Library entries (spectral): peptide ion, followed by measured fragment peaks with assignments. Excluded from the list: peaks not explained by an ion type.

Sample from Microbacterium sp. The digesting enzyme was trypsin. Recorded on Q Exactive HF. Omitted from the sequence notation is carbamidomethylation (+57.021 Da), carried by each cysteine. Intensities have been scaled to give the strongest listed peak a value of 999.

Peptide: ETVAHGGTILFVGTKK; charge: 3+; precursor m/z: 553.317
ion at 120.081, 999 = immonium F
ion at 129.102, 827 = y1-H2O
ion at 130.086, 61 = y1-NH3
ion at 147.112, 128 = y1
ion at 181.108, 33 = internal AH-CO
ion at 201.122, 26 = internal TV
ion at 203.102, 22 = a2
ion at 209.103, 71 = internal AH
ion at 212.140, 54 = internal TK-H2O
ion at 213.086, 109 = b2-H2O
ion at 219.150, 146 = internal FV-CO
ion at 230.150, 123 = internal TK
ion at 231.097, 80 = b2
ion at 233.165, 113 = internal LF-CO
ion at 247.143, 27 = internal FV
ion at 261.160, 32 = internal LF
ion at 269.160, 74 = internal GTK-H2O
ion at 275.209, 143 = y2
ion at 287.172, 74 = internal GTK
ion at 376.255, 22 = y3
ion at 415.267, 111 = y4-H2O
ion at 433.277, 471 = y4
ion at 514.333, 36 = y5-H2O
ion at 520.251, 75 = b5-H2O
ion at 532.346, 400 = y5
ion at 538.264, 30 = b5
ion at 634.297, 60 = b7-H2O
ion at 679.412, 488 = y6
ion at 735.341, 281 = b8-H2O
ion at 753.354, 134 = b8
ion at 792.495, 178 = y7
ion at 848.424, 277 = b9-H2O
ion at 866.435, 164 = b9
ion at 961.507, 92 = b10-H2O
ion at 979.519, 90 = b10
ion at 1120.680, 51 = y11
Estimated probability: 90%

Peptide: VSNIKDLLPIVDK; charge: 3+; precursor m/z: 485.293
ion at 129.102, 507 = y1-H2O
ion at 130.086, 197 = y1-NH3
ion at 147.113, 454 = y1
ion at 159.114, 211 = a2
ion at 183.149, 644 = internal LP-CO
ion at 187.108, 187 = b2
ion at 201.124, 77 = internal DL-CO
ion at 202.083, 198 = internal SN
ion at 211.144, 662 = internal LP
ion at 229.118, 78 = internal DL
ion at 244.128, 104 = y2-H2O
ion at 262.140, 549 = y2
ion at 283.141, 30 = b3-H2O
ion at 301.151, 188 = b3
ion at 310.212, 132 = internal PIV
ion at 315.168, 41 = internal SNI
ion at 342.203, 28 = internal DLL
ion at 357.211, 97 = internal IKD
ion at 361.208, 624 = y3
ion at 386.239, 122 = a4
ion at 414.238, 39 = b4
ion at 425.238, 270 = internal PIVD
ion at 470.297, 122 = internal IKDL
ion at 471.256, 40 = internal NIKD
ion at 474.293, 209 = y4
ion at 571.345, 999 = y5
ion at 639.344, 38 = b6-H2O
ion at 742.443, 35 = a7
ion at 753.419, 36 = b7-NH3
ion at 770.441, 461 = b7
ion at 912.535, 33 = y8
Estimated probability: 99%

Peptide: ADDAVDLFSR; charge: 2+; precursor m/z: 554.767
ion at 86.097, 957 = immonium L/I
ion at 120.081, 368 = immonium F
ion at 159.077, 531 = a2
ion at 175.119, 769 = y1
ion at 187.072, 732 = b2
ion at 231.061, 76 = internal DD
ion at 262.151, 101 = y2
ion at 302.098, 864 = b3
ion at 373.136, 349 = b4
ion at 409.220, 288 = y3
ion at 522.302, 505 = y4
ion at 637.332, 999 = y5
ion at 736.401, 639 = y6
ion at 807.434, 338 = y7
ion at 922.464, 381 = y8
Estimated probability: 99%

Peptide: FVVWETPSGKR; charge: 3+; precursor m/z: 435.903
ion at 102.056, 17 = immonium E
ion at 112.088, 10 = immonium R-NH3
ion at 120.081, 999 = immonium F
ion at 159.092, 140 = immonium W
ion at 171.149, 41 = internal VV-CO
ion at 175.119, 140 = y1
ion at 199.143, 14 = internal VV
ion at 219.149, 450 = a2
ion at 247.145, 165 = b2
ion at 258.160, 129 = internal VW-CO
ion at 286.155, 154 = internal VW
ion at 288.134, 13 = internal WE-CO
ion at 316.130, 57 = internal WE
ion at 346.211, 11 = b3
ion at 370.209, 15 = internal PSGK
ion at 417.180, 11 = internal WET
ion at 447.268, 18 = y4
ion at 544.320, 197 = y5
ion at 645.367, 152 = y6
ion at 756.403, 44 = y7-H2O
ion at 774.411, 182 = y7
ion at 960.488, 58 = y8
Estimated probability: 99%